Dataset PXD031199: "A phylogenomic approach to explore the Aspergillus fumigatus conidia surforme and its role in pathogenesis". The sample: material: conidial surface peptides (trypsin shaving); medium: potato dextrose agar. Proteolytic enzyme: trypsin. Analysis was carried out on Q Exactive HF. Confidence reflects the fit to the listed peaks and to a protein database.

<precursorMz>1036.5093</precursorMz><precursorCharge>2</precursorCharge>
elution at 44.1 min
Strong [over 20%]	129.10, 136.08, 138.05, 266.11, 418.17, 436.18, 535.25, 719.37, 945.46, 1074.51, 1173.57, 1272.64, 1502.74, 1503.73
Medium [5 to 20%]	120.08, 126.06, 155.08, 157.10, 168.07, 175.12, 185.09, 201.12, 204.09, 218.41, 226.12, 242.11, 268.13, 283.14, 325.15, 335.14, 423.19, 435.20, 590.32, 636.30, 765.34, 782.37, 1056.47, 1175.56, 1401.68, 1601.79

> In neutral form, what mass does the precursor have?
2071.004 Da; that is (m/z − 1.00728) times 2.

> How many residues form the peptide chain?
20 residues long.

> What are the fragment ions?
ion	m/z
y1 +R	175.12
y6	590.32
y7 +E	719.37
y9 +PE	945.46
y10 +E	1074.51
y11 +V	1173.57
y12 +V	1272.64
y13 +E	1401.68
y14 +T	1502.74
y15 +V	1601.79
b3 +QGP	283.14
b3-17	266.11
b8-18	782.37
int. GP	155.08
int. PS-28	157.10
int. PS	185.09
int. TV	201.12
int. GPS	242.11

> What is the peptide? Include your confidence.
  QGPSTVTEVVEPEETSGGLR - secure, 99%

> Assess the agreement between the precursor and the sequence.
Calculated m/z: 1036.5107; error: -1.4 ppm.

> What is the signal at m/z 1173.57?
What appears at m/z 1173.57 is y11, namely the last 11 residues (VEPEETSGGLR), charge 1+.

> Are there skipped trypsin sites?
Missed cleavages: none.

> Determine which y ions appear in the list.
y1, y6, y7, y9, y10, y11, y12, y13, y14 and y15.